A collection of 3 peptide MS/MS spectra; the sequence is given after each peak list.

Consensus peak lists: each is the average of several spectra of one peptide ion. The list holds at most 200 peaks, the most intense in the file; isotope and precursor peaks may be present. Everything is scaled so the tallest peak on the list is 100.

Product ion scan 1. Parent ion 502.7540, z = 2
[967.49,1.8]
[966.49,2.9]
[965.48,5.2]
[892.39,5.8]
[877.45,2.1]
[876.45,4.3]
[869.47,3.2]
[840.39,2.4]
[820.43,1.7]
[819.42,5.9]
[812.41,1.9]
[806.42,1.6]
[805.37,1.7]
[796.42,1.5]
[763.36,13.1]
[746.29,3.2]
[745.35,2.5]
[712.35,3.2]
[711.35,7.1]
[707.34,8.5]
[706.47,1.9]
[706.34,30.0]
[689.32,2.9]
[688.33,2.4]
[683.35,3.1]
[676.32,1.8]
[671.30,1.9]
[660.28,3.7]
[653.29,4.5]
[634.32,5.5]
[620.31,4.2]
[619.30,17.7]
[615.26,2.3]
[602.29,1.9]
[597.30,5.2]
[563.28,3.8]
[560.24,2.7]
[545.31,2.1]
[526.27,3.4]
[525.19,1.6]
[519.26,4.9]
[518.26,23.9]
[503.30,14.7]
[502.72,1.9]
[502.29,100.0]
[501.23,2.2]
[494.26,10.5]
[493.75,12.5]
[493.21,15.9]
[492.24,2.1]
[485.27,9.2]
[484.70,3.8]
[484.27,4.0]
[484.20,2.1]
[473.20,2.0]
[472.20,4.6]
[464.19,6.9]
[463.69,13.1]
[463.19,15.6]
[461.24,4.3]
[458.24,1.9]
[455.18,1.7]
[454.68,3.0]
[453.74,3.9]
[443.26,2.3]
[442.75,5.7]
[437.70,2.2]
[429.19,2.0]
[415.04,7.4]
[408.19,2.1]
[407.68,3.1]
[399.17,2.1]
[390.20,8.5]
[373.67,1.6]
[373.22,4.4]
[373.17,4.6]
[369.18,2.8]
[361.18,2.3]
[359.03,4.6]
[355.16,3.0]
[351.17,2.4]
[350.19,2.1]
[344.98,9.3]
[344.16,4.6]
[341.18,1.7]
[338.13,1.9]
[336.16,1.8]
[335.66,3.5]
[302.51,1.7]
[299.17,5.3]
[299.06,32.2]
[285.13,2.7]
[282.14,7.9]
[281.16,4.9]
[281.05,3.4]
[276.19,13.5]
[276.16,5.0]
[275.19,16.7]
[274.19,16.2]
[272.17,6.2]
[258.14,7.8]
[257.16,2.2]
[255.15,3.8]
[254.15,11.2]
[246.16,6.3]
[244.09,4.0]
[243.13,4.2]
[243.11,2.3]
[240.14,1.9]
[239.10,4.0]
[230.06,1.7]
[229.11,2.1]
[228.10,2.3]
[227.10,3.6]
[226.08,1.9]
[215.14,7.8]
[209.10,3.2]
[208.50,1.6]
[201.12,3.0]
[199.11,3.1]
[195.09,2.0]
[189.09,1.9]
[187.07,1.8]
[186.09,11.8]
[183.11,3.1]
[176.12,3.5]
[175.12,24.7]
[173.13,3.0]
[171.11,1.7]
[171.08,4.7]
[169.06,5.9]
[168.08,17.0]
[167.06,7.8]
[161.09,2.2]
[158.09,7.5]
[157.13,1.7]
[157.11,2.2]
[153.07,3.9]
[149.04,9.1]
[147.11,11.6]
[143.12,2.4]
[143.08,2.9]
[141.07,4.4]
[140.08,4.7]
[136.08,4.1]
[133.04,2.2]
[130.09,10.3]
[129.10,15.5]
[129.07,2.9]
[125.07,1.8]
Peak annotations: 147.11 y1+ +K | 276.16 y2+ +E | 390.20 y3+ +N | 461.24 y4+ +A | 518.26 y5+ +G | 619.30 y6+ +T | 706.34 y7+ +S | 819.42 y8+ +I | 876.45 y9+ +G | 186.09 b2+ +QG | 299.17 b3+ +I | 129.10 y1-H2O+ | 130.09 y1-NH3+ | 258.14 y2-H2O+ | 373.17 y3-NH3+ | 688.33 y7-H2O+ | 168.08 b2-H2O+ | 169.06 b2-NH3+ | 281.16 b3-H2O+ | 282.14 b3-NH3+ | 369.18 b4-NH3+ | 597.30 b7-H2O+ | 711.35 b8-H2O+ | 840.39 b9-H2O+ | 158.09 a2+ | 493.75 prec-H2O++ | 243.11 int(GAN) | 344.16 int(TGAN) | 494.26 prec-H2O++ iso1 | 519.26 y5+ iso1 | 620.31 y6+ iso1 | 707.34 y7+ iso1 | 712.35 b8-H2O+ iso1 | 820.43 y8+ iso1 | 877.45 y9+ iso1
Leading candidate: QGISTGANEK - 99%
Molecular formula: C40H69N13O17; Calculated mass: 1003.4934 Da; Bonds covered: 9 of 9

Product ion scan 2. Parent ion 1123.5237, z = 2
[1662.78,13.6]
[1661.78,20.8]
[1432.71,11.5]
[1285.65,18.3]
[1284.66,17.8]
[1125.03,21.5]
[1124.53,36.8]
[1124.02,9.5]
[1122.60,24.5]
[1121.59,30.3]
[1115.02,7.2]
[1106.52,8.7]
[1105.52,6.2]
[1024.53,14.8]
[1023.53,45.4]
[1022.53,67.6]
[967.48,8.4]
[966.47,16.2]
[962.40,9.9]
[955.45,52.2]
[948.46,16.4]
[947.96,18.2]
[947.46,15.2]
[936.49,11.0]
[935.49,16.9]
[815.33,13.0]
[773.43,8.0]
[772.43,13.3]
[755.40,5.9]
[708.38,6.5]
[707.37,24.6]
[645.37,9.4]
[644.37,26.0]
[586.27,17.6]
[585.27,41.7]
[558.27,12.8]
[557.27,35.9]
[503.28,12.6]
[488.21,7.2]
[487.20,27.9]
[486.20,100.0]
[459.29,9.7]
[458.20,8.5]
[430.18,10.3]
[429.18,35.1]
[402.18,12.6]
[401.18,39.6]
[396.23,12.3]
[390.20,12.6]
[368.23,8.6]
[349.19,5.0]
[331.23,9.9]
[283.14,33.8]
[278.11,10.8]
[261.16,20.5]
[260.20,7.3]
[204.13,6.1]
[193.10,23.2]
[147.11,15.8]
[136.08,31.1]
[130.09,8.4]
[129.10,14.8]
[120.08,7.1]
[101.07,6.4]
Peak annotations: 147.11 y1+ +K | 260.20 y2+ +L | 331.23 y3+ +A | 459.29 y4+ +Q | 644.37 y6+ +GQ | 772.43 y7+ +Q | 935.49 y8+ +Y | 1022.53 y9+ +S | 1121.59 y10+ +V | 1284.66 y11+ +Y | 1661.78 y14+ +N(deam)DF | 429.18 b4+ | 486.20 b5+ +G | 585.27 b6+ +V | 129.10 y1-H2O+ | 130.09 y1-NH3+ | 755.40 y7-NH3+ | 401.18 a4+ | 458.20 a5+ | 557.27 a6+ | 1115.02 prec-NH3++ | 278.11 int(GYG) | 101.07 immonium Q | 120.08 immonium F | 136.08 immonium Y | 402.18 a4+ iso1 | 430.18 b4+ iso1 | 487.20 b5+ iso1 | 488.21 b5+ iso2 | 558.27 a6+ iso1 | 586.27 b6+ iso1 | 645.37 y6+ iso1 | 773.43 y7+ iso1 | 936.49 y8+ iso1 | 1023.53 y9+ iso1 | 1024.53 y9+ iso2 | 1122.60 y10+ iso1 | 1285.65 y11+ iso1 | 1662.78 y14+ iso1
Leading candidate: Q(pyro)PGYGVN(deam)DFYVSYQGQQALK - 99%
Molecular formula: C103H144N24O33; Calculated mass: 2245.0328 Da; Bonds covered: 13 of 19

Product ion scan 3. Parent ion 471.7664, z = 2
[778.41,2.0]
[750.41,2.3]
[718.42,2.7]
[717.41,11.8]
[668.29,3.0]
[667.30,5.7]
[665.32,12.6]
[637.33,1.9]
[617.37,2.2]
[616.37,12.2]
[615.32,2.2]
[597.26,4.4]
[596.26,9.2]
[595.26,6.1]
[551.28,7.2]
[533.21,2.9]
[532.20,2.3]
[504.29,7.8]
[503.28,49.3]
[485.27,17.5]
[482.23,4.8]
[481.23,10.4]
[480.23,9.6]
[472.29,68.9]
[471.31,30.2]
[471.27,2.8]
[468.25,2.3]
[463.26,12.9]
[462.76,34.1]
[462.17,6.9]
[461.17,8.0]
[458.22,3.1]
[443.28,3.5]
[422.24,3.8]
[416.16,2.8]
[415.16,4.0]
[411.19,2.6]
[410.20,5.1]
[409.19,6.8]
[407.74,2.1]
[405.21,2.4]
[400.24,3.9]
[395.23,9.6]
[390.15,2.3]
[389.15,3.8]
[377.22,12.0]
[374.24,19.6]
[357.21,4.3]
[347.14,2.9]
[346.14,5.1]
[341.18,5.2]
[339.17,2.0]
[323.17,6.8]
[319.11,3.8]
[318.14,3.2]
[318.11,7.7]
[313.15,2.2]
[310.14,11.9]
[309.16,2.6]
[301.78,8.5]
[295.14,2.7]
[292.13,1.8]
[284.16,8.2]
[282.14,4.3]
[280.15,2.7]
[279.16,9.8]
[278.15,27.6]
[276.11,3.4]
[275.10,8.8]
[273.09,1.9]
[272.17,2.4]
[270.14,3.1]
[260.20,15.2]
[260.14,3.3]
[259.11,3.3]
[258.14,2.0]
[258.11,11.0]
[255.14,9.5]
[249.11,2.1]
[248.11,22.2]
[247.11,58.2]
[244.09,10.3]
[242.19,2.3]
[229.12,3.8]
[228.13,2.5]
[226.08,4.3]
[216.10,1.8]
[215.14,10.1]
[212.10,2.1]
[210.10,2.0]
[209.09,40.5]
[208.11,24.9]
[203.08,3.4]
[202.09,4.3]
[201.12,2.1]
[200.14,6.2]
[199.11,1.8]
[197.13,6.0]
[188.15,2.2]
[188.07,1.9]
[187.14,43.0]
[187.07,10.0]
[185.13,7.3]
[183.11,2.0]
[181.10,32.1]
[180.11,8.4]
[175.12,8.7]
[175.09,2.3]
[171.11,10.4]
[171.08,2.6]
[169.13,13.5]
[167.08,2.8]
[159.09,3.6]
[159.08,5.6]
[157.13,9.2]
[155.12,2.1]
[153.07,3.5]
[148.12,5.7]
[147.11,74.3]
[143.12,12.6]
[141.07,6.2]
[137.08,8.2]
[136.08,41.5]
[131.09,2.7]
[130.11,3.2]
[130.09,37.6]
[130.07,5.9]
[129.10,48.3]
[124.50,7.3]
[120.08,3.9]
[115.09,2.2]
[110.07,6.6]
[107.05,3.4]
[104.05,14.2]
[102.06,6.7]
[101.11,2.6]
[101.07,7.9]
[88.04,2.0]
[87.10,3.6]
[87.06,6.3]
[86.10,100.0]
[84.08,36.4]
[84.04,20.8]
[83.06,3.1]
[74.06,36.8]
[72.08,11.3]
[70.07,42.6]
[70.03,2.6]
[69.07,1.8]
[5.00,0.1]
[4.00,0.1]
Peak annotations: 147.11 y1+ +K | 260.20 y2+ +L | 374.24 y3+ +N | 503.28 y4+ +E | 616.37 y5+ +I | 717.41 y6+ +T | 407.74 y7++ +P | 129.10 y1-H2O+ | 130.09 y1-NH3+ | 242.19 y2-H2O+ | 357.21 y3-NH3+ | 485.27 y4-H2O+ | 208.11 b2-H2O+ | 209.09 b2-NH3+ | 309.16 b3-H2O+ | 310.14 b3-NH3+ | 422.24 b4-H2O+ | 551.28 b5-H2O+ | 665.32 b6-H2O+ | 778.41 b7-H2O+ | 101.07 a1+ | 462.76 prec-H2O++ | 171.11 int(PT-CO) | 181.10 int(PT-H2O) | 187.14 int(TI-CO) | 197.13 int(TI-H2O) | 199.11 int(PT) | 200.14 int(NL-CO) | 215.14 int(TI) | 216.10 int(EN-CO) | 226.08 int(EN-H2O) | 228.13 int(NL) | 244.09 int(EN) | 458.22 int(TIEN) | 70.07 immonium P | 74.06 immonium T | 84.04 immonium E-H2O | 84.08 immonium K-NH3 | 86.10 immonium L/I | 87.06 immonium N | 101.11 immonium K | 102.06 immonium E | 87.10 immonium L/I iso1 | 130.11 y1-H2O+ iso1 | 131.09 y1-NH3+ iso1 | 148.12 y1+ iso1 | 188.15 int(TI-CO) iso1 | 210.10 b2-NH3+ iso1 | 463.26 prec-H2O++ iso1 | 504.29 y4+ iso1 | 617.37 y5+ iso1 | 718.42 y6+ iso1
Leading candidate: QPTIENLK - 99%
Molecular formula: C41H71N11O14; Calculated mass: 941.5182 Da; Bonds covered: 7 of 7

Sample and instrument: Species of origin: Escherichia coli. Fragmented using HCD.